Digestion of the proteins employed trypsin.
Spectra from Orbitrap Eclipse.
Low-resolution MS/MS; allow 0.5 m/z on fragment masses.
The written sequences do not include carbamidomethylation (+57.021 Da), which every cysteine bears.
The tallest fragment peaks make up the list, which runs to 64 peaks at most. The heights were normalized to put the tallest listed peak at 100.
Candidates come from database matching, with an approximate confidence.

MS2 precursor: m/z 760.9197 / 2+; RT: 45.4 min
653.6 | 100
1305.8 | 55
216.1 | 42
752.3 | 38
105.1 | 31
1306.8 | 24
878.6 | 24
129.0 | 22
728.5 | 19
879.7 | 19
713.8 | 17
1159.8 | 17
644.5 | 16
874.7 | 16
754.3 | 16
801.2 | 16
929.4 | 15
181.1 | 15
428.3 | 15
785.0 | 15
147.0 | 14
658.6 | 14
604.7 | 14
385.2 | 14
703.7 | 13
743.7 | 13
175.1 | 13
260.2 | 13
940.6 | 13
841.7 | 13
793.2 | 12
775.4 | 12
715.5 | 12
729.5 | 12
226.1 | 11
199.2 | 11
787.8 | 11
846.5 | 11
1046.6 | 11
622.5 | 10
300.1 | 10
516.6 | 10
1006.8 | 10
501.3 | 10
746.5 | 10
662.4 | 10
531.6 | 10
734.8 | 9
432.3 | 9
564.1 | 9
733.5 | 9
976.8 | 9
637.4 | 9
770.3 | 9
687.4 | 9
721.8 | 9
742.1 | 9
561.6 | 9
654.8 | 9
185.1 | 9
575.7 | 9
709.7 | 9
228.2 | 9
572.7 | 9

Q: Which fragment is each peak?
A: y1 = 147.0, y2 = 260.2, y4 = 432.3, y6 = 644.5, y7 = 715.5, y8 = 878.6, y10++ = 561.6, y12 = 1305.8, y12++ = 653.6, b2 = 216.1, b2-NH3 = 199.2, prec-H2O++ = 752.3, y12 13C = 1306.8

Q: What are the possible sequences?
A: SQPSDKYALVTALK
How sure: 0.99